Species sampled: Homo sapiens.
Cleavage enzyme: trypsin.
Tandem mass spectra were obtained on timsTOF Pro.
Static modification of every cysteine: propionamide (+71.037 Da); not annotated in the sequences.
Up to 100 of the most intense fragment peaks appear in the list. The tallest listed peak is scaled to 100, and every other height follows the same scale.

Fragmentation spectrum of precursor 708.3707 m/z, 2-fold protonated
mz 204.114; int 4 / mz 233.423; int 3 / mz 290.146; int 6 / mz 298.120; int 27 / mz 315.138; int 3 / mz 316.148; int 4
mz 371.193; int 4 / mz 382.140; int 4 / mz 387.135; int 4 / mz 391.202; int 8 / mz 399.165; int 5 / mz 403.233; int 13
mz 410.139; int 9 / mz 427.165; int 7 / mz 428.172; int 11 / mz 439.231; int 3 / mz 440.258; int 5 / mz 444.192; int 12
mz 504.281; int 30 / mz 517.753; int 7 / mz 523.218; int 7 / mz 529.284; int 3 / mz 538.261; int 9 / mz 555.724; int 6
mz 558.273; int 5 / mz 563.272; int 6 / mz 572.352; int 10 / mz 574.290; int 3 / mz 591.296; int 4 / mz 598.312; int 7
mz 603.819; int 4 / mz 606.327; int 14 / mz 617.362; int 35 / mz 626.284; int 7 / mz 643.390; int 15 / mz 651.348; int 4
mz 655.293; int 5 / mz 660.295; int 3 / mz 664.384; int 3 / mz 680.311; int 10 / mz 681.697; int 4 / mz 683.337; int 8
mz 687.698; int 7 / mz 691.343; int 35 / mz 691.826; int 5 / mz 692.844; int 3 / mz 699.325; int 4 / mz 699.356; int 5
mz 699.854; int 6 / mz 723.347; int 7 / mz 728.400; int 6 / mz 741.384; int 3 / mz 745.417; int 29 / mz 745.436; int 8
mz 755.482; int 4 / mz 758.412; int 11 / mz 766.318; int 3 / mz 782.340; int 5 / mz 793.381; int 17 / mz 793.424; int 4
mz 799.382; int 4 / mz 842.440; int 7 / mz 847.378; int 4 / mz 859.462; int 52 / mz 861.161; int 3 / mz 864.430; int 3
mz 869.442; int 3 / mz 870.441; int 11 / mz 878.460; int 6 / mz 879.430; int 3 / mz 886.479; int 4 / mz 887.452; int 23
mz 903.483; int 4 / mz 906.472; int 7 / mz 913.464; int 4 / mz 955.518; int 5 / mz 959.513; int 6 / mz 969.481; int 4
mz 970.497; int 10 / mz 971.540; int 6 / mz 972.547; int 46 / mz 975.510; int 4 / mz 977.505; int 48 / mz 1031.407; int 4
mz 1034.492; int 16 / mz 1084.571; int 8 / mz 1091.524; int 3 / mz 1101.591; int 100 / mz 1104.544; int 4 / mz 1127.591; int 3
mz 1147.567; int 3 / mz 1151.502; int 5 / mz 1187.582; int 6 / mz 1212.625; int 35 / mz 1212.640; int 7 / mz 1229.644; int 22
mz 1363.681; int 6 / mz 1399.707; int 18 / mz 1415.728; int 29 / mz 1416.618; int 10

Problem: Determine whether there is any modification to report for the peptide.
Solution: The answer is no.

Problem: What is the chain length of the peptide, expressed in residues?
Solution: Peptide length = 11 residues.

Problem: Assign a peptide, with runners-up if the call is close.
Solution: WQELNQLTIDR (0.99)

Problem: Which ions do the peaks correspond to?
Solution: y2+ (290.146), y3+ (403.233), y4+ (504.281), y5+ (617.362), y6+ (745.417), y7+ (859.462), y8+ (972.547), y9+ (1101.591), y10+ (1229.644), b3+ (444.192), b6+ (799.382), y6-NH3+ (728.400), y7-NH3+ (842.440), y8-NH3+ (955.518), y9-NH3+ (1084.571), y10-NH3+ (1212.625), y10-H2O++ (606.327), b2-NH3+ (298.120), b3-NH3+ (427.165), b6-NH3+ (782.340), precursor-H2O++ (699.356), precursor-NH3++ (699.854), precursor+ (1415.728), internal-QEL (371.193)

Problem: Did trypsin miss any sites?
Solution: No missed sites.

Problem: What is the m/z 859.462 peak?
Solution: m/z 859.462 corresponds to y7+, i.e. the last 7 residues (NQLTIDR), charge 1+.

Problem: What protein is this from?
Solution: Dystonin (DST, Q03001), residues 4606 to 4616.